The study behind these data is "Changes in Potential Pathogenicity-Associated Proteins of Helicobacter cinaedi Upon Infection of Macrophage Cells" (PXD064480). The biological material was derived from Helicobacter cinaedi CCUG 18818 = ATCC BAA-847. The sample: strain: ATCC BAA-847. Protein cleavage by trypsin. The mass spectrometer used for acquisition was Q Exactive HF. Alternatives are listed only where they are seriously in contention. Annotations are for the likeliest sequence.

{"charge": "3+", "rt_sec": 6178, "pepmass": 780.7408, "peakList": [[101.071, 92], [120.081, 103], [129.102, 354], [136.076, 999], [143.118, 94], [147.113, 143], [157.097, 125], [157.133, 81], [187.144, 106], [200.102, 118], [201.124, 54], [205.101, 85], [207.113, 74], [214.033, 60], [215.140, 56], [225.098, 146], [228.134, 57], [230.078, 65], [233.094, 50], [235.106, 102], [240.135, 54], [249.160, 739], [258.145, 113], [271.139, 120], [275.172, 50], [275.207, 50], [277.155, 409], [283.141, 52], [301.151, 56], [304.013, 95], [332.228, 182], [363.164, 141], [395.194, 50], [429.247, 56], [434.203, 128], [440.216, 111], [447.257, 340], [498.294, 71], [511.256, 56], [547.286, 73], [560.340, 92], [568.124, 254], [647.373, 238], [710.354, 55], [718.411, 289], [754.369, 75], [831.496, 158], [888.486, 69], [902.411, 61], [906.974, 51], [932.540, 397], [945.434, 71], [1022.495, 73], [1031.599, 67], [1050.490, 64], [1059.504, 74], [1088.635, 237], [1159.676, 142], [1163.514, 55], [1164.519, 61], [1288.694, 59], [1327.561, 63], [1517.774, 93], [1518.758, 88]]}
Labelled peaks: y1 at 147.113, y2 at 275.207, y3 at 332.228, y4 at 447.257, y5 at 560.340, y6 at 647.373, y7 at 718.411, y8 at 831.496, y9 at 932.540, y10 at 1031.599, y11 at 1088.635, y12 at 1159.676, y13 at 1288.694, y15 at 1517.774, b2 at 277.155, b3 at 440.216, b4 at 511.256, b6 at 710.354, y1-H2O at 129.102, y4-H2O at 429.247, y18-NH3^2 at 906.974, b10-NH3 at 1164.519, a2 at 249.160, int. GV at 157.097, int. TL-CO at 187.144, int. AQ at 200.102, int. VT at 201.124, int. YA-CO at 207.113, int. TL at 215.140, int. IN at 228.134, int. ND at 230.078, int. YA at 235.106, int. GVT-H2O at 240.135, int. GVT at 258.145, int. AQA at 271.139, int. DGK at 301.151, int. YAQ at 363.164, int. YAQA at 434.203, imm. Q at 101.071, imm. Y at 136.076
Likeliest peptide: YLYAQAINDEAGVTLASIDGKK, firm
Mods: none | Monoisotopic mass: 2339.2009 Da | Precursor error: -0.1 ppm | Source protein: Large ribosomal subunit protein uL18 (rplR, A0AAI8MM60) | Residues: 41-62 | Organism: Helicobacter cinaedi | Neutral mass: 2339.201 Da